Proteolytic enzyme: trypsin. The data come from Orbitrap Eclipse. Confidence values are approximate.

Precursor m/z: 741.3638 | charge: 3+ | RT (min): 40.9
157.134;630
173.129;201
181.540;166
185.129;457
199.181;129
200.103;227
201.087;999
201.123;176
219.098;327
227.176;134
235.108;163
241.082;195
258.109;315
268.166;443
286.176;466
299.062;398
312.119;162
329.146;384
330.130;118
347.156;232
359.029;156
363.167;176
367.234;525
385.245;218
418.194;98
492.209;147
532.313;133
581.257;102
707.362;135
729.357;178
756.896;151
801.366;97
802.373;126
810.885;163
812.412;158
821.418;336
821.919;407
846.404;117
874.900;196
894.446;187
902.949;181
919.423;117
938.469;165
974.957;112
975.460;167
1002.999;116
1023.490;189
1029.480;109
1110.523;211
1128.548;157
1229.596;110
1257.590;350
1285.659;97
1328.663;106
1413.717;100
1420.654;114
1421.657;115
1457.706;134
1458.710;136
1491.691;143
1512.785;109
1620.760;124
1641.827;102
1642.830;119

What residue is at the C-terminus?
A, alanine.

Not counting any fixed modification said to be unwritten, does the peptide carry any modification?
Nope.

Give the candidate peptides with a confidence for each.
AITVFSPDGHLFQVEYAQEA (99%)

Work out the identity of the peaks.
a2 157.134; internal TV-CO 173.129; b2 185.129; internal AQ 200.103; y2-H2O 201.087; internal TV 201.123; y2 219.098; internal FS 235.108; internal QE 258.109; b3-H2O 268.166; b3 286.176; y3-H2O 329.146; y3-NH3 330.130; y3 347.156; internal YAQ 363.167; b4-H2O 367.234; b4 385.245; y4 418.194; internal EYAQ 492.209; b5 532.313; y5 581.257; b13(2+) 707.362; b14(2+) 756.896; y14(2+) 802.373; b15-H2O(2+) 812.412; b15(2+) 821.418; b15(2+) M+1 821.919; b16(2+) 902.949; y16(2+) 919.423; b17(2+) 938.469; b12 1285.659; b13 1413.717; b14 1512.785; b15 1641.827; b15 M+1 1642.830

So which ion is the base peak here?
The signal at m/z 201.087 corresponds to y2-H2O, namely the last 2 residues (EA), charge 1+ after loss of water.